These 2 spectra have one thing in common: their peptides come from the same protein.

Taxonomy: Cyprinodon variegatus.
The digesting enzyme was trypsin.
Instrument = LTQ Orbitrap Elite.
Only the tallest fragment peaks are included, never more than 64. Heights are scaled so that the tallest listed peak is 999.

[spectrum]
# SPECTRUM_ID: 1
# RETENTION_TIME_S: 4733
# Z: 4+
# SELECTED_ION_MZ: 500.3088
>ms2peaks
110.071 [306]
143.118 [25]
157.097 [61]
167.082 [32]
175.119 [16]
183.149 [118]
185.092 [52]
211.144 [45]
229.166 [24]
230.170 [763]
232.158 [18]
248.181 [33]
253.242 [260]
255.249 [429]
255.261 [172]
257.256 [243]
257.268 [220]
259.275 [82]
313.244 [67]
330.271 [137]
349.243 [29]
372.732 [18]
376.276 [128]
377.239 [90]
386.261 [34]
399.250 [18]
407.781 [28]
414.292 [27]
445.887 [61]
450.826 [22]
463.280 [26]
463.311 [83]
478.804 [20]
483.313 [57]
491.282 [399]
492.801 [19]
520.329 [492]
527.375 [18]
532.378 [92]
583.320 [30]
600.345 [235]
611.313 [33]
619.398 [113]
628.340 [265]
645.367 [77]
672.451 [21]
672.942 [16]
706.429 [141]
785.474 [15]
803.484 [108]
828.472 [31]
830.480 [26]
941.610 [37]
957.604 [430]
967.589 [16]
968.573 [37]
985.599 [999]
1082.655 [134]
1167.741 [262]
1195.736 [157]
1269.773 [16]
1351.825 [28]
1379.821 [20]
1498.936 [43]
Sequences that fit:
1. [TMT6plex]-FNHK[TMT6plex]PLPSVGSK[TMT6plex], probability 0.99
Peak labels:
110.071,immonium H
157.097,int(VG)
167.082,int(PS-H2O)
183.149,int(PL-CO)
185.092,int(PS)
211.144,int(PL)
230.170,intact tag
232.158,y2 2+
349.243,a1
376.276,y1
377.239,b1
399.250,b6 3+
463.311,y2
491.282,b2
520.329,y3
600.345,a3
611.313,b3-NH3
619.398,y4
628.340,b3
706.429,y5
785.474,y6-H2O
803.484,y6
957.604,a4
967.589,b4-H2O
968.573,b4-NH3
985.599,b4
1082.655,b5
1167.741,a6
1195.736,b6
1351.825,a8
1379.821,b8

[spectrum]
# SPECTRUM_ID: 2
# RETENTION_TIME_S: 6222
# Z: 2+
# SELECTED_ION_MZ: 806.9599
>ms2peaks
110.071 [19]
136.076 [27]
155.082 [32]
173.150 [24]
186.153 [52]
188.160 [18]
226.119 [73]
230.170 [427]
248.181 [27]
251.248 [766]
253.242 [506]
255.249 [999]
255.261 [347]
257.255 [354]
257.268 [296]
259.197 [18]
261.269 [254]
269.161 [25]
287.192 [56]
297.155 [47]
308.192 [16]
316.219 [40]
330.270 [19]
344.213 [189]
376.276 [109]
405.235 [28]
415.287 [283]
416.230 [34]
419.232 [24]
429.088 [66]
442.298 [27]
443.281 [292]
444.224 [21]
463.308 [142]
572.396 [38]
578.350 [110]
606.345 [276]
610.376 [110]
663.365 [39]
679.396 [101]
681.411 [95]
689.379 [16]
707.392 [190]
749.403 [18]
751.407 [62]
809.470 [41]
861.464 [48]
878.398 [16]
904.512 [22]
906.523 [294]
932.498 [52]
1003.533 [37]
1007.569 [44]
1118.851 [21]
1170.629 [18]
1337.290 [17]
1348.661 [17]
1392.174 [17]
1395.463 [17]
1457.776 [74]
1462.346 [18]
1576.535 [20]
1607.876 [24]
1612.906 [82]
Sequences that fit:
1. [TMT6plex]-GGVYTPGAAFSK[TMT6plex], probability 0.99
Peak labels:
136.076,immonium Y
226.119,int(PGA)
230.170,intact tag
259.197,a1
287.192,b1
297.155,int(PGAA)
316.219,a2
344.213,b2
376.276,y1
405.235,y6 2+
415.287,a3
443.281,b3
444.224,int(PGAAF)
463.308,y2
578.350,a4
606.345,b4
610.376,y3
679.396,a5
681.411,y4
689.379,b5-H2O
707.392,b5
809.470,y6
861.464,b7
904.512,a8
906.523,y7
932.498,b8
1003.533,b9
1007.569,y8
1170.629,y9
1612.906,p

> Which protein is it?
Saccharopine dehydrogenase-like oxidoreductase (A0A3Q2GFU3).

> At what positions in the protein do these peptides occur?
FNHKPLPSVGSK (220-231), GGVYTPGAAFSK (396-407).

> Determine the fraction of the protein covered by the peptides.
Residue count: 24 covered of 424 total (6%).